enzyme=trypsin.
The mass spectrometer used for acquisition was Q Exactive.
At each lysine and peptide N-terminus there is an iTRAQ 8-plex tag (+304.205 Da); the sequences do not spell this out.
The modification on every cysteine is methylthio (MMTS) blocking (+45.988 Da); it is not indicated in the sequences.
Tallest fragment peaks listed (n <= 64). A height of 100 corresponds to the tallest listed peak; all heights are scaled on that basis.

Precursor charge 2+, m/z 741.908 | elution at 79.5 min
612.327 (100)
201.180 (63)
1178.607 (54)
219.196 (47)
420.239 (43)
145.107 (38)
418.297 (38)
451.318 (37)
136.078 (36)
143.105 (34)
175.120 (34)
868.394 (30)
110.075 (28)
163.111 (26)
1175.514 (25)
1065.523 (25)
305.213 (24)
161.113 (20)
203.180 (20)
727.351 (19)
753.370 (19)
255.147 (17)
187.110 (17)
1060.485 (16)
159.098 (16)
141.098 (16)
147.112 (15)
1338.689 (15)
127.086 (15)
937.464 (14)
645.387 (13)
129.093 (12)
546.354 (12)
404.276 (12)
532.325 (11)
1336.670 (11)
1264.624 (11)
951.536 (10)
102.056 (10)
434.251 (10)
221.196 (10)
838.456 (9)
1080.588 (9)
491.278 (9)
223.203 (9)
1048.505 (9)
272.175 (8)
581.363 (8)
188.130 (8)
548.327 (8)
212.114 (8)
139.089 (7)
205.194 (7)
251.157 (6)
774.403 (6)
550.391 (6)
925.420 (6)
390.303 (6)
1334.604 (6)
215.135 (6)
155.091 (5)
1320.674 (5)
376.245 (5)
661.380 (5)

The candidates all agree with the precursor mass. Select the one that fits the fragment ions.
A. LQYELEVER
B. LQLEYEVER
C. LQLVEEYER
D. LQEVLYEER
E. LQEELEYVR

A, LQYELEVER. Matches among the b and y ions: 9 for A, 7 for B, 5 for C, 5 for D and 5 for E.

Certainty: 99%
Ions assigned:
ion	m/z
immonium E	102.056
immonium Y	136.078
y1	175.120
intact tag	305.213
a1	390.303
b1	418.297
b2	546.354
y6	774.403
b4	838.456
y7	937.464
b5	951.536
y8-NH3	1048.505
y8	1065.523
b6	1080.588